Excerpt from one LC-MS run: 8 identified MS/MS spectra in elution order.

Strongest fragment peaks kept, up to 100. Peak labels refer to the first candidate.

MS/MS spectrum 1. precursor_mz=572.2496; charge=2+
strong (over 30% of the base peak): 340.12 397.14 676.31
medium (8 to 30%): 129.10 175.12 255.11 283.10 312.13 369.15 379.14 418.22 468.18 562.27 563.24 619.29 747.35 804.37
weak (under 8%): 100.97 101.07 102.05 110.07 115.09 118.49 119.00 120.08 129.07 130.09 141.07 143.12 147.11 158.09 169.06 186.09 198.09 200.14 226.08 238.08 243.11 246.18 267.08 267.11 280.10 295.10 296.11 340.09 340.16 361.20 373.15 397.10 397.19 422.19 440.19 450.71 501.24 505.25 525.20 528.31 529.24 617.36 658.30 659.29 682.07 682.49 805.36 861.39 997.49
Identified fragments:
175.12 → y1
361.20 → y2
418.22 → y3
505.25 → y4
562.27 → y5
619.29 → y6
676.31 → y7
747.35 → y8
804.37 → y9
861.39 → y10
169.06 → b2
226.08 → b3
283.10 → b4
340.12 → b5
397.14 → b6
468.18 → b7
525.20 → b8
158.09 → y1-17
658.30 → y7-18
659.29 → y7-17
450.71 → y11-18(2+)
379.14 → b6-18
141.07 → a2
198.09 → a3
255.11 → a4
312.13 → a5
369.15 → a6
440.19 → a7
563.24 → precursor-18(2+)
129.07 → int(GA)
186.09 → int(GGA)
243.11 → int(GGGA)
101.07 → imm. Q
Call: (pyro)-QGGGGGAGGGSGWR
Probability correct: 0.99

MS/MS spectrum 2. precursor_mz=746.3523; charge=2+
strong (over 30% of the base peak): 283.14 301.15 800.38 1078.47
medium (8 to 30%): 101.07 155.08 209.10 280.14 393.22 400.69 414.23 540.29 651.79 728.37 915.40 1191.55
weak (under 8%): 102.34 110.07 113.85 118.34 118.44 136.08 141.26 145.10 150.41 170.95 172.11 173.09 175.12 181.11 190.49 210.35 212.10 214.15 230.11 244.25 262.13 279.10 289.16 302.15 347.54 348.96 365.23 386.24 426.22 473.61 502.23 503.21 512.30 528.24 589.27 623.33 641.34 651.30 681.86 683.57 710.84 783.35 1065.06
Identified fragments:
175.12 → y1
289.16 → y2
426.22 → y3
589.27 → y4
800.38 → y6
400.69 → y6(2+)
915.40 → y7
1078.47 → y8
1191.55 → y9
710.84 → y11(2+)
173.09 → b2
301.15 → b3
414.23 → b4
783.35 → y6-17
651.30 → y10-18(2+)
651.79 → y10-17(2+)
155.08 → b2-18
283.14 → b3-18
145.10 → a2
386.24 → a4
212.10 → int(PN)
230.11 → int(TQ)
279.10 → int(YD)
101.07 → imm. Q
110.07 → imm. H
136.08 → imm. Y
Call: ATQIYDPNYHNR
Probability correct: 0.99

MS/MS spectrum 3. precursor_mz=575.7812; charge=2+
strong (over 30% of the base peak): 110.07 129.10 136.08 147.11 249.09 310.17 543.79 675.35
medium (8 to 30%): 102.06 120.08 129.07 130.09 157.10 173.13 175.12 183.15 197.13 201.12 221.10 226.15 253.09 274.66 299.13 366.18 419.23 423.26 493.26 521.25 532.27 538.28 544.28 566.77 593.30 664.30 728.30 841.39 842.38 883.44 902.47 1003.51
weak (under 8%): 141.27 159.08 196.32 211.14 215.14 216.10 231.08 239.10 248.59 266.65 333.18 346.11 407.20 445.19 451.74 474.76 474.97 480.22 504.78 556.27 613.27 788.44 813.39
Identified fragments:
147.11 → y1
310.17 → y2
423.26 → y3
538.28 → y4
675.35 → y5
788.44 → y6
902.47 → y7
451.74 → y7(2+)
1003.51 → y8
249.09 → b2
613.27 → b5
728.30 → b6
841.39 → b7
129.10 → y1-18
130.09 → y1-17
521.25 → y4-17
493.26 → y8-18(2+)
231.08 → b2-18
346.11 → b3-17
664.30 → b6-64
221.10 → a2
813.39 → a7
566.77 → precursor-18(2+)
216.10 → int(TN)
253.09 → int(HD)
366.18 → int(LHD)
480.22 → int(NLHD)
110.07 → imm. H
136.08 → imm. Y
Call: M(ox)TNLHDIYK
Probability correct: 0.99

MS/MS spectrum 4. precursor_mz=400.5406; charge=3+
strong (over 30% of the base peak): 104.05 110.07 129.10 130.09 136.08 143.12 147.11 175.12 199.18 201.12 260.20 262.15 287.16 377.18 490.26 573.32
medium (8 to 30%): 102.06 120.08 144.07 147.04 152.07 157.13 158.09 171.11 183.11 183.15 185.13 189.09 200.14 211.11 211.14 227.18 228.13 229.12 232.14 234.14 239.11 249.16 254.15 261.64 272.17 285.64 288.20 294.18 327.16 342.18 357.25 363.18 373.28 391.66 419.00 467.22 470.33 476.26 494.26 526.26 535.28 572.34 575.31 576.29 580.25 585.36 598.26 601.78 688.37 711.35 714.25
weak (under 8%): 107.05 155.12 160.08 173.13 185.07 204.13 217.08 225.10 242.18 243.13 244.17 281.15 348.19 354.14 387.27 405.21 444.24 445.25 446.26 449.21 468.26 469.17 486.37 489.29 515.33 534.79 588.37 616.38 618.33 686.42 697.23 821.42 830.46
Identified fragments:
147.11 → y1
260.20 → y2
373.28 → y3
486.37 → y4
830.46 → y7
534.79 → y9(2+)
714.25 → b6
129.10 → y1-18
130.09 → y1-17
242.18 → y2-18
697.23 → b6-17
104.05 → imm. M
110.07 → imm. H
Call: MTHDDNLLLK
Probability correct: 0.99

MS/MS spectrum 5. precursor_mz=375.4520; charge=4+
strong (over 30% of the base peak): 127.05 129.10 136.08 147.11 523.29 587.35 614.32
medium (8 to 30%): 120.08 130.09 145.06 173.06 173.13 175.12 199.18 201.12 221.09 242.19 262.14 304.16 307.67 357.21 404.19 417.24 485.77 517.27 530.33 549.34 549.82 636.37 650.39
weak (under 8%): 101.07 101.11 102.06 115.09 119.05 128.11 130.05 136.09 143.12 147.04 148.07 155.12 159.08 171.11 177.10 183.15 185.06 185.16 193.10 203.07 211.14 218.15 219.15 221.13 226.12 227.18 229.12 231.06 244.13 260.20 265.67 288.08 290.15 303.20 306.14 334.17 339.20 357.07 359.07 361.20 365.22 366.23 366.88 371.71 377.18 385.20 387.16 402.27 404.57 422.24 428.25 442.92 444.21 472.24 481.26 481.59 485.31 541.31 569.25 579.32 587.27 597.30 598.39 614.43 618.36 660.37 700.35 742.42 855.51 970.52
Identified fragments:
175.12 → y1
290.15 → y2
404.19 → y3
517.27 → y4
614.32 → y5
307.67 → y5(2+)
742.42 → y6
371.71 → y6(2+)
855.51 → y7
428.25 → y7(2+)
485.77 → y8(2+)
549.82 → y9(2+)
366.88 → y9(3+)
404.57 → y10(3+)
442.92 → y11(3+)
481.26 → y12(3+)
173.06 → b2
288.08 → b3
387.16 → y3-17
597.30 → y5-17
541.31 → y9-17(2+)
145.06 → a2
357.21 → int(DIK)
472.24 → int(DDIK)
485.31 → int(KDLK)
101.11 → imm. K
481.59 → y12(3+)+i
Call: GDDIKDLKPLNDR
Probability correct: 0.99

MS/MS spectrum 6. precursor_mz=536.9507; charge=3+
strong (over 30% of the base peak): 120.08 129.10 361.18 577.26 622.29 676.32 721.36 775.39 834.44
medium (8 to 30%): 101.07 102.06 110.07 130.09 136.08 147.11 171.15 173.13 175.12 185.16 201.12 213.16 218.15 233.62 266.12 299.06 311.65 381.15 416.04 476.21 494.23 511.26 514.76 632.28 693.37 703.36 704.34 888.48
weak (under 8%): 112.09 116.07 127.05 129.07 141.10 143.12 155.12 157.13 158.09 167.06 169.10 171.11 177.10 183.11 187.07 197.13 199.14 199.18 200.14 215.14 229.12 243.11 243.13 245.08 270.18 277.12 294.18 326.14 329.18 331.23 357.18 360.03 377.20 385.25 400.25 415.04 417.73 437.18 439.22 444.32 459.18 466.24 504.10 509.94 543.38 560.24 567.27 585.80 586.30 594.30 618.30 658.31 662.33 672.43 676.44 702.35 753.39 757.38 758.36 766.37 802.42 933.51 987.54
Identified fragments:
175.12 → y1
361.18 → y3
476.21 → y4
577.26 → y5
676.32 → y6
775.39 → y7
888.48 → y8
987.54 → y9
266.12 → b2
381.15 → b3
494.23 → b4
622.29 → b5
311.65 → b5(2+)
721.36 → b6
834.44 → b7
417.73 → b7(2+)
933.51 → b8
158.09 → y1-17
459.18 → y4-17
658.31 → y6-18
757.38 → y7-18
758.36 → y7-17
703.36 → b6-18
704.34 → b6-17
466.24 → a4
594.30 → a5
693.37 → a6
171.15 → int(VV-28)
173.13 → int(VT-28)
183.11 → int(VT-18)
185.16 → int(VI-28)
187.07 → int(GE)
199.14 → int(VV)
201.12 → int(VT)
213.16 → int(VI)
229.12 → int(DI)
357.18 → int(QDI)
101.07 → imm. Q
102.06 → imm. E
110.07 → imm. H
112.09 → imm. R-17
Call: HQDIQVIVVTDGER
Probability correct: 0.99

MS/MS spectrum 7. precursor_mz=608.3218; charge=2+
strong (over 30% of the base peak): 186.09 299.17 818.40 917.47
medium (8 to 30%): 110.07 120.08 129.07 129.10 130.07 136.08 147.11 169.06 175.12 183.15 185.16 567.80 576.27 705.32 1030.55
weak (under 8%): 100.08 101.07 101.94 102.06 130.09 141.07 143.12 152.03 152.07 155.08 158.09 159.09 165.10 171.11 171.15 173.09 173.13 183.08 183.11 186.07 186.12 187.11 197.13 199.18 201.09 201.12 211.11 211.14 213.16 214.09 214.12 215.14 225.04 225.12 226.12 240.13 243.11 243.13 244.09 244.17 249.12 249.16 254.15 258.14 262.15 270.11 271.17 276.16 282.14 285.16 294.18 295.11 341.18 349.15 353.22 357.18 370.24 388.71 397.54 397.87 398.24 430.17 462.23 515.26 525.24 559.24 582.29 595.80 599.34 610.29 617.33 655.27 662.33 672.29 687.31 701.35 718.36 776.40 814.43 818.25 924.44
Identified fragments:
147.11 → y1
276.16 → y2
462.23 → y3
576.27 → y4
705.32 → y5
818.40 → y6
917.47 → y7
1030.55 → y8
186.09 → b2
299.17 → b3
398.24 → b4
129.10 → y1-18
130.09 → y1-17
258.14 → y2-18
687.31 → y5-18
169.06 → b2-17
282.14 → b3-17
158.09 → a2
271.17 → a3
370.24 → a4
185.16 → int(LV-28)
213.16 → int(LV)
215.14 → int(LE-28)
225.12 → int(LE-18)
243.13 → int(LE)
244.09 → int(EN)
357.18 → int(LEN)
430.17 → int(ENW)
101.07 → imm. Q
102.06 → imm. E
159.09 → imm. W
Call: GQLVLENWEK
Probability correct: 0.99

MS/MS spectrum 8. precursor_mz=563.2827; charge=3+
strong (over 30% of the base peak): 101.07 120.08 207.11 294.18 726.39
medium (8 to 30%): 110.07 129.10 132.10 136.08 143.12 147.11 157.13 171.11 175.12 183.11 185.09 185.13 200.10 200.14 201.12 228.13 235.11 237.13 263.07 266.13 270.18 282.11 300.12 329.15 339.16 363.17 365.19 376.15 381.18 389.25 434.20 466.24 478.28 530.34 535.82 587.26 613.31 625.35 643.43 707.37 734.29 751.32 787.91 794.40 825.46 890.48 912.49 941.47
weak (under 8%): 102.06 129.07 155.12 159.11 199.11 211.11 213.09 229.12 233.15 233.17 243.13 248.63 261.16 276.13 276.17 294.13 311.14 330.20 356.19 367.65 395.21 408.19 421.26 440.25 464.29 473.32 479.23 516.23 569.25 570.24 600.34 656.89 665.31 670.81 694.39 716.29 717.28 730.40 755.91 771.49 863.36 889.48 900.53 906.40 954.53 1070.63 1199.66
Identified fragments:
132.10 → y1
233.15 → y2
330.20 → y3
694.39 → y6
954.53 → y8
228.13 → b2
356.19 → b3
516.23 → b4
587.26 → b5
734.29 → b6
440.25 → y4-18
211.11 → b2-17
339.16 → b3-17
569.25 → b5-18
570.24 → b5-17
716.29 → b6-18
717.28 → b6-17
863.36 → b7-18
670.81 → b11-18(2+)
101.07 → a1
200.14 → a2
365.19 → int(VHQ)
478.28 → int(IVHQ)
110.07 → imm. H
120.08 → imm. F
Call: QVQC(cam)AM(ox)FIVHQPTL
Probability correct: 0.99

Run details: Species: Marchantia polymorpha. Conditions of this sample: run type: fraction series; material: thallus with rhizoids; pooled conditions: Tak-1, Tak-2, Mpfer-1, Mpmri-1; extract: strong cation exchange fractionation; fraction: SCX fraction 8. Digestion: trypsin. Instrument and fragmentation method: Q Exactive Plus, HCD.